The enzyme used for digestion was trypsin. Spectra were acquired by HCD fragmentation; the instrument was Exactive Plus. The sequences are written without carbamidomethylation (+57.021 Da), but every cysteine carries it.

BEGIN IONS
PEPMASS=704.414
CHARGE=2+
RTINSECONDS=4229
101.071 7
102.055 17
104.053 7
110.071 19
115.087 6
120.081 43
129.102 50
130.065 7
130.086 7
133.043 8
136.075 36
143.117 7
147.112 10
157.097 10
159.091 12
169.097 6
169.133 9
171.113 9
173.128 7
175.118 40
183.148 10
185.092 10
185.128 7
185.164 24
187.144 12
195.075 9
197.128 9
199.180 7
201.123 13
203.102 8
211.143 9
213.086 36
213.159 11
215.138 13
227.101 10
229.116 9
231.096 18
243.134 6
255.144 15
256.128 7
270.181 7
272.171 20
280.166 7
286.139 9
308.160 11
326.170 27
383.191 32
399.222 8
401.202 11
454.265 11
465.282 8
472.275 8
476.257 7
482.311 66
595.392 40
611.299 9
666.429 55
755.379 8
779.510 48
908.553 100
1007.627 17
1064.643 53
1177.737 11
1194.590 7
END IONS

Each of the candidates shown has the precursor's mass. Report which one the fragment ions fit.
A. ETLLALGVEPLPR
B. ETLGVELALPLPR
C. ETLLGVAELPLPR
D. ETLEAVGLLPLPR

B - ETLGVELALPLPR.

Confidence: 99%
Annotation: y1 (175.118) | y2 (272.171) | y4 (482.311) | y5 (595.392) | y6 (666.429) | y7 (779.510) | y8 (908.553) | y9 (1007.627) | y10 (1064.643) | y11 (1177.737) | b2 (231.096) | b4 (401.202) | y2-NH3 (255.144) | y4-NH3 (465.282) | b2-H2O (213.086) | b3-H2O (326.170) | b4-H2O (383.191) | b6-H2O (611.299) | a1 (102.055) | a2 (203.102) | internal GV-CO (129.102) | internal LG-CO (143.117) | internal GV (157.097) | internal LG (171.113) | internal LP-CO (183.148) | internal LA (185.128) | internal TL-CO (187.144) | internal TL-H2O (197.128) | internal VE-CO (201.123) | internal LP (211.143) | internal TL (215.138) | internal VE (229.116) | internal EL (243.134) | internal LGV (270.181) | internal GVE (286.139) | internal LGVE (399.222)